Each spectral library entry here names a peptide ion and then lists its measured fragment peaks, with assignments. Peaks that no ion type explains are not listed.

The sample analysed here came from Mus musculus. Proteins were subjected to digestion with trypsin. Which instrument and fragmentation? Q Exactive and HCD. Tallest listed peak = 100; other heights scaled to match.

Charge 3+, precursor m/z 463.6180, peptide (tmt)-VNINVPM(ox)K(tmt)
```text
230.1699 [100] (cleaved tag)
556.3647 [87] (b3)
443.2810 [81] (b2)
376.2752 [77] (y1)
670.4077 [51] (b4)
329.2382 [35] (b1)
459.3127 [34] (y2-CH4SO)
528.3699 [20] (a3)
310.6851 [18] (y3(2+))
620.3627 [18] (y3)
301.2431 [15] (a1)
278.6860 [13] (y3-CH4SO(2+))
523.3113 [12] (y2)
642.4136 [10] (a4)
```
Est. probability: 0.90